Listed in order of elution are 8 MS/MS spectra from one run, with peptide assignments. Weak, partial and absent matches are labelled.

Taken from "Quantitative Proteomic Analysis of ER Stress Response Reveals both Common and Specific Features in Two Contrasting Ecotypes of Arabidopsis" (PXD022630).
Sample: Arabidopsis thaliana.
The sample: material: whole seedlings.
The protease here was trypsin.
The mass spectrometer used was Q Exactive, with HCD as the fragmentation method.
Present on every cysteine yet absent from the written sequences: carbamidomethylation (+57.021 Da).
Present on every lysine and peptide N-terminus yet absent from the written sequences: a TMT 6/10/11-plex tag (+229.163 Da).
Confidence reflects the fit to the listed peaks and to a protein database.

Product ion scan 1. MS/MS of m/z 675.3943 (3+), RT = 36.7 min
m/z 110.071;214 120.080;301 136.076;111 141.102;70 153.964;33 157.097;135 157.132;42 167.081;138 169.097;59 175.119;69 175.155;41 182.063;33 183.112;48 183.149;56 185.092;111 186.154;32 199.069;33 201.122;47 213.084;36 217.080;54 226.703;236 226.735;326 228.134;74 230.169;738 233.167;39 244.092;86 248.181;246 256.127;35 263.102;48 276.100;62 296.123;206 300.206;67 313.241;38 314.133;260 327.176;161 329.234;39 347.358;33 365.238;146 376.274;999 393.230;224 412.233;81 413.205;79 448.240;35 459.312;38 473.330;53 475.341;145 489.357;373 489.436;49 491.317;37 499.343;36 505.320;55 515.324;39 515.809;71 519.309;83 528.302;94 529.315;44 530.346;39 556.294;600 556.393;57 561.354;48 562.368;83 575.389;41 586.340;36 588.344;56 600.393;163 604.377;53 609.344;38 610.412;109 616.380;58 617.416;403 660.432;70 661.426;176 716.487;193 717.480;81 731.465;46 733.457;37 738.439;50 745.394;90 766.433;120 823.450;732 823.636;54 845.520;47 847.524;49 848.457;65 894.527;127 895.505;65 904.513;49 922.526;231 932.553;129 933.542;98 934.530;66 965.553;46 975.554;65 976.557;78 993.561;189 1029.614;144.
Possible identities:
1) YYPLGVAPSEVQIK isolated at M+2 (0.99)
Elemental formula: C90[13C]8H154N18[15N]2O25
Cleavages seen: 12 of 13
Matched peaks: {"136.076": "imm Y", "141.102": "AP-CO internal", "157.097": "GV internal", "167.081": "PS-H2O internal", "169.097": "AP internal", "185.092": "PS internal", "199.069": "SE-H2O internal", "217.080": "SE internal", "228.134": "VQ internal", "230.169": "whole tag", "256.127": "APS internal", "296.123": "PSE-H2O internal", "314.133": "PSE internal", "365.238": "a1+", "376.274": "y1+", "393.230": "b1+", "413.205": "PSEV internal", "489.357": "y2+", "528.302": "a2+", "529.315": "a2+ iso1", "556.294": "b2+", "600.393": "y3-NH3+", "617.416": "y3+", "716.487": "y4+", "717.480": "y4+ iso1", "738.439": "a4+", "766.433": "b4+", "823.450": "b5+", "845.520": "y5+", "894.527": "a6+", "904.513": "b6-H2O+", "922.526": "b6+", "932.553": "y6+", "933.542": "y6+ iso1", "934.530": "y6+ iso2", "965.553": "a7+", "975.554": "b7-H2O+", "976.557": "b7-H2O+ iso1", "993.561": "b7+", "1029.614": "y7+"}

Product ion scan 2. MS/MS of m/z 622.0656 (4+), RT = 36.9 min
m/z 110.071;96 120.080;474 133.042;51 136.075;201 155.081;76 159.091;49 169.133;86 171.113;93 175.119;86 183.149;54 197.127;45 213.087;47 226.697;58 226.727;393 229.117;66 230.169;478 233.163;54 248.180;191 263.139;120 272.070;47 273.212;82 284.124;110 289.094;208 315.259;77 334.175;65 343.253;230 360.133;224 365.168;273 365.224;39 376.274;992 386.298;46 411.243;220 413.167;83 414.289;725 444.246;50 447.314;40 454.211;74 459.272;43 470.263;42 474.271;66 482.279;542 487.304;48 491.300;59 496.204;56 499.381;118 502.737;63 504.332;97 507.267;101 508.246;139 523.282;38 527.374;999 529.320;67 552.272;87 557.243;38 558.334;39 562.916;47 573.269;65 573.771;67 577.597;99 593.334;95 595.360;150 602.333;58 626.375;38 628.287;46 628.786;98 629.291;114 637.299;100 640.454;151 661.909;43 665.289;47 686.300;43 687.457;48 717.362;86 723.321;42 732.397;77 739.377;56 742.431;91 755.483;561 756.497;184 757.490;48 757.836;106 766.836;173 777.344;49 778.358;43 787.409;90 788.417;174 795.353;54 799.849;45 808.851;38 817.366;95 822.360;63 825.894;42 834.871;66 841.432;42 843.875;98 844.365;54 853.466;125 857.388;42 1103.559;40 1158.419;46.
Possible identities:
1) LAIIDPTSGDQPLYNEDK plus a calcium ion in place of two protons (+37.947 Da), site not determined (0.90)
Matched peaks: {"136.075": "imm Y", "230.169": "whole tag", "315.259": "a1+", "343.253": "b1+", "376.274": "y1+", "386.298": "a2+", "414.289": "b2+", "474.271": "y2-NH3+", "491.300": "y2+", "499.381": "a3+", "527.374": "b3+", "573.269": "y7++", "573.771": "y7++ iso1", "628.287": "y8-H2O++", "628.786": "y8-NH3++", "629.291": "y8-NH3++ iso1", "637.299": "y8++", "640.454": "b4+", "686.300": "y9-NH3++", "723.321": "y10++", "755.483": "b5+", "756.497": "b5+ iso1", "757.490": "b5+ iso2", "757.836": "y11-H2O++", "766.836": "y11++", "808.851": "y12-NH3++", "817.366": "y12++"}

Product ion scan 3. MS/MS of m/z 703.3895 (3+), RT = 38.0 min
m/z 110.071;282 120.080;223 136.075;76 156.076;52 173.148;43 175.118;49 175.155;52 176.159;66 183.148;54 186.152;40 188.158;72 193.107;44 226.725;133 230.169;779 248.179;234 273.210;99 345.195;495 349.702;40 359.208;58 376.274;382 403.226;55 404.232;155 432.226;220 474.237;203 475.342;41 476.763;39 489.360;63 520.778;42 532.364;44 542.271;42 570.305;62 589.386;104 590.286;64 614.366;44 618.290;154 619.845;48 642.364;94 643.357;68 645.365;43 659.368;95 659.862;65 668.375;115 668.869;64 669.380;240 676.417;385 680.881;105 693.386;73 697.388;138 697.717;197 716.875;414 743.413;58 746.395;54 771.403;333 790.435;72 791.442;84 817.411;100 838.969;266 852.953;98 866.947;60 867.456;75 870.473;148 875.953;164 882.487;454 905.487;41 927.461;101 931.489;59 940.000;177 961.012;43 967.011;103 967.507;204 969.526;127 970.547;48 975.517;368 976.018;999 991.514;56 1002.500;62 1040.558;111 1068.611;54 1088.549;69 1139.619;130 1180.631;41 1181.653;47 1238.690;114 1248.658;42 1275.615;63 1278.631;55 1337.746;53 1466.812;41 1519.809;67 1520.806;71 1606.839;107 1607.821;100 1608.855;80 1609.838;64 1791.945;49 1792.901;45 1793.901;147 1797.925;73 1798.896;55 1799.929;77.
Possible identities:
1) DSPLEVVVLNDSGGVK and a sodium ion in place of a proton (+21.982 Da), position not fixed by the fragments (0.90)
Matched peaks: {"230.169": "whole tag", "345.195": "b1+", "376.274": "y1+", "404.232": "a2+", "432.226": "b2+", "475.342": "y2+", "520.778": "y8++", "532.364": "y3+", "570.305": "y9++", "589.386": "y4+", "614.366": "a4+", "619.845": "y10++", "642.364": "b4+", "643.357": "b4+ iso1", "669.380": "y11++", "676.417": "y5+", "697.388": "p-H2O+++", "697.717": "p-NH3+++", "743.413": "a5+", "771.403": "b5+", "790.435": "y13++", "838.969": "y14++", "870.473": "b6+", "882.487": "y15++", "927.461": "y7+", "969.526": "b7+", "1040.558": "y8+", "1068.611": "b8+", "1139.619": "y9+", "1238.690": "y10+", "1337.746": "y11+", "1466.812": "y12+"}

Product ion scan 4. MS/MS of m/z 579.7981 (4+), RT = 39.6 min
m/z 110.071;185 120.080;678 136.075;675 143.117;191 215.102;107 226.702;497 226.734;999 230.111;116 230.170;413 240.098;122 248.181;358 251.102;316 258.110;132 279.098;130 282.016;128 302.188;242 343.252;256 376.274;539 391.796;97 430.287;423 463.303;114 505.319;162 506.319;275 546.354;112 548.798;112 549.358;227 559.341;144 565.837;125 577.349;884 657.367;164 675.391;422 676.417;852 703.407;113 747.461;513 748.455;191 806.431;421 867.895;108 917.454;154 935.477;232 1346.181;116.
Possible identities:
1) LSFVAVDYEQEMET(-18.01)SK (0.75)
2) LSFVAVDYEQEME(-18.01)TSK (0.10)
3) LSFVAVDYEQEMETS(-18.01)K (0.05)
Matched peaks, taking the likeliest candidate: {"120.080": "imm F", "136.075": "imm Y", "215.102": "VD internal", "230.111": "EQ-CO internal", "230.170": "whole tag", "240.098": "EQ-H2O internal", "251.102": "DY-CO internal", "258.110": "EQ internal", "279.098": "DY internal", "343.252": "b1+", "376.274": "y1+", "430.287": "b2+", "463.303": "y2+", "546.354": "y3+", "549.358": "a3+", "559.341": "b3-H2O+", "577.349": "b3+", "657.367": "y4-H2O+", "675.391": "y4+", "676.417": "b4+", "747.461": "b5+", "748.455": "b5+ iso1", "806.431": "y5+", "917.454": "y6-H2O+", "935.477": "y6+"}

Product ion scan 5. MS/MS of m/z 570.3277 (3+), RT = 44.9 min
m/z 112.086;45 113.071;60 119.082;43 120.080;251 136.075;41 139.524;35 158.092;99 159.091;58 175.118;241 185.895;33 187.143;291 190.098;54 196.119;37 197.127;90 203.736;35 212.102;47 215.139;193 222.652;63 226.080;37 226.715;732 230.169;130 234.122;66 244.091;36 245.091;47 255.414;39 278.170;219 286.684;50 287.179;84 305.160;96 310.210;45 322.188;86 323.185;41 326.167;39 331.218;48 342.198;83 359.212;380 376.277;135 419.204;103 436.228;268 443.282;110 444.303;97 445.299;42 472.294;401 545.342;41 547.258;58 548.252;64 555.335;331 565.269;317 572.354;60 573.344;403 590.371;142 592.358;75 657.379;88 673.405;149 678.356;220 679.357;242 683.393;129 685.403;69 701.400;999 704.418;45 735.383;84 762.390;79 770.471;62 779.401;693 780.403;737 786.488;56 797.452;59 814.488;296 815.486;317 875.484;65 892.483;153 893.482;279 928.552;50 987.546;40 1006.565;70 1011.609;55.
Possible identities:
1) EITQLLTLENFR isolated at M+3 (0.99)
Elemental formula: C74[13C]4H129N18[15N]O23
Cleavages seen: 11 of 11
Matched peaks: {"112.086": "imm R-NH3", "120.080": "imm F", "158.092": "y1-NH3+", "175.118": "y1+", "187.143": "IT-CO internal", "197.127": "IT-H2O internal", "215.139": "IT internal", "226.080": "EN-H2O internal", "230.169": "whole tag", "244.091": "EN internal", "305.160": "y2-NH3+", "322.188": "y2+", "331.218": "a1+", "359.212": "b1+", "419.204": "y3-NH3+", "436.228": "y3+", "444.303": "a2+", "445.299": "a2+ iso1", "472.294": "b2+", "545.342": "a3+", "547.258": "y4-H2O+", "548.252": "y4-H2O+ iso1", "555.335": "b3-H2O+", "565.269": "y4+", "573.344": "b3+", "673.405": "a4+", "678.356": "y5+", "679.357": "y5+ iso1", "683.393": "b4-H2O+", "701.400": "b4+", "779.401": "y6+", "780.403": "y6+ iso1", "786.488": "a5+", "797.452": "b5-NH3+", "814.488": "b5+", "815.486": "b5+ iso1", "892.483": "y7+", "893.482": "y7+ iso1", "987.546": "y8-H2O+"}

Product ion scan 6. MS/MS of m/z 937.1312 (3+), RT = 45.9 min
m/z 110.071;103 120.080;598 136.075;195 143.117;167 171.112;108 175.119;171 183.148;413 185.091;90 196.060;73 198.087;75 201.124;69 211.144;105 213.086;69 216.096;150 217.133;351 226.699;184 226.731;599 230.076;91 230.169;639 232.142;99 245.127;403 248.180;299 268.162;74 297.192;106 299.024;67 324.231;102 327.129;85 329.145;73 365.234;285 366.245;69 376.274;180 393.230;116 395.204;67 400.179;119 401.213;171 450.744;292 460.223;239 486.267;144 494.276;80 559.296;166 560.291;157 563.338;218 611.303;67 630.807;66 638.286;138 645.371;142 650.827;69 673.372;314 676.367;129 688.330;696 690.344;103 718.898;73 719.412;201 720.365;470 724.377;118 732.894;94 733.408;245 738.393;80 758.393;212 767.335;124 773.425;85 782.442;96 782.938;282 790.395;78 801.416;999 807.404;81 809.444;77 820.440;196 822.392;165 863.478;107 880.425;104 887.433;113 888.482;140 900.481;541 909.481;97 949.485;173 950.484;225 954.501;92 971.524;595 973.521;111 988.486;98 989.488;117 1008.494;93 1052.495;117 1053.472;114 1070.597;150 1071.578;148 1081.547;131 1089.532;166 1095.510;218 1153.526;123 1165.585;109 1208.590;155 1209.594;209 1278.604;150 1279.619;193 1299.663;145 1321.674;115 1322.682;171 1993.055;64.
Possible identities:
1) SENLFESQGGPIILSQIENEYGR (0.90)
Elemental formula: C120[13C]4H194N31[15N]O42
Mass error: -14.8 ppm
Cleavages seen: 14 of 22
Matched peaks: {"120.080": "imm F", "136.075": "imm Y", "175.119": "y1+", "230.169": "whole tag", "232.142": "y2+", "395.204": "y3+", "560.291": "b3+", "638.286": "y5+", "645.371": "a4+", "673.372": "b4+", "767.335": "y6+", "820.440": "b5+", "880.425": "y7+", "949.485": "b6+", "1095.510": "y9+", "1208.590": "y10+", "1209.594": "y10+ iso1", "1278.604": "b10+", "1279.619": "b10+ iso1", "1321.674": "y11+", "1322.682": "y11+ iso1"}

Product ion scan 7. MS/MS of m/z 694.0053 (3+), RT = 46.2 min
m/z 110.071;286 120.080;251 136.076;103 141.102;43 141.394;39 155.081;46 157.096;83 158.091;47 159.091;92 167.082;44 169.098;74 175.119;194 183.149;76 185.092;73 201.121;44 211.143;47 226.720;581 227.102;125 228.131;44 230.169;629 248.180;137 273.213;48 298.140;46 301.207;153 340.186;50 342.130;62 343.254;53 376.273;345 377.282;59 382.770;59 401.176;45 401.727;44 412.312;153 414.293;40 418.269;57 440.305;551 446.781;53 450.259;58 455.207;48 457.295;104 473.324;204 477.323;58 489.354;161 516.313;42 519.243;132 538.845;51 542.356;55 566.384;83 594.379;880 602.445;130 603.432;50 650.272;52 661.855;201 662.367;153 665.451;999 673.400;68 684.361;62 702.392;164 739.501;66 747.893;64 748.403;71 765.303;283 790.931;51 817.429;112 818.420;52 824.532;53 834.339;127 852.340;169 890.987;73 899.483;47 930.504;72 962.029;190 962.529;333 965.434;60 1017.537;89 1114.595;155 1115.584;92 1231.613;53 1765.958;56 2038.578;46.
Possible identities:
1) CEMDSLPSIDWVLER isolated at M+1 (0.99)
Elemental formula: C87[13C]4H144N21[15N]O29S2
Cleavages seen: 10 of 14
Matched peaks: {"158.091": "y1-NH3+", "159.091": "imm W", "175.119": "y1+", "230.169": "whole tag", "516.313": "y4+", "519.243": "b2+", "702.392": "y5+", "765.303": "b4+", "817.429": "y6+", "818.420": "y6+ iso1", "834.339": "b5-H2O+", "852.340": "b5+", "930.504": "y7+", "965.434": "b6+", "1017.537": "y8+", "1114.595": "y9+", "1115.584": "y9+ iso1"}

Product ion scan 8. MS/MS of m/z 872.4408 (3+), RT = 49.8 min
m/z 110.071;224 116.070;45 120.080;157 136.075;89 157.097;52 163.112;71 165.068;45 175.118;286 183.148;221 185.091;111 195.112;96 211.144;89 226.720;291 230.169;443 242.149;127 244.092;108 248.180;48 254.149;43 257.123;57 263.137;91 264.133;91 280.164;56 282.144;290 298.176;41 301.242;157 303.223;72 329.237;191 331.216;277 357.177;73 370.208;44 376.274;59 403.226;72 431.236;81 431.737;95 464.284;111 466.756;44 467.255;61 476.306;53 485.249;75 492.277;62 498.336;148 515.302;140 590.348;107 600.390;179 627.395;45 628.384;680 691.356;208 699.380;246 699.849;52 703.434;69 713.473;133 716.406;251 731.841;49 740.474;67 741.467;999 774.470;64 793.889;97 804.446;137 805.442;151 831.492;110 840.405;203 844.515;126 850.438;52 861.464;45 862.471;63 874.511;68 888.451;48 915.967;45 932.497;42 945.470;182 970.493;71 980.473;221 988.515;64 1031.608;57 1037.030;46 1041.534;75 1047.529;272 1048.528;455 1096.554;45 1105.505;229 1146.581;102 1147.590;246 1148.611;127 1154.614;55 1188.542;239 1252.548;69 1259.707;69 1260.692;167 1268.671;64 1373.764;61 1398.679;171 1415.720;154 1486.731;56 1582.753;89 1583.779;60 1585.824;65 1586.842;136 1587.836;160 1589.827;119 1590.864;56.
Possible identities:
1) TPSLLMPPSPIM(+15.99)CGGDW(+31.99)PLLR (0.85)
2) none of these (0.15)
Elemental formula: C113[13C]4H188N27[15N]O33S3
Mass error: -5.9 ppm
Cleavages seen: 12 of 20
Matched peaks: {"175.118": "y1+", "230.169": "whole tag", "264.133": "PPS-H2O internal", "280.164": "PSL-H2O internal", "282.144": "PPS internal", "298.176": "PSL internal", "303.223": "a1+", "331.216": "b1+", "492.277": "PPSPI internal", "498.336": "y4+", "515.302": "b3+", "600.390": "a4+", "628.384": "b4+", "699.380": "y5-NH3+", "699.849": "y12-CH4SO++", "713.473": "a5+", "716.406": "y5+", "731.841": "y12++", "741.467": "b5+", "888.451": "y7+", "945.470": "y8+", "1105.505": "y9+", "1188.542": "y10-CH4SO+", "1252.548": "y10+", "1398.679": "y12-CH4SO+", "1582.753": "y14-CH4SO+", "1583.779": "y14-CH4SO+ iso1"}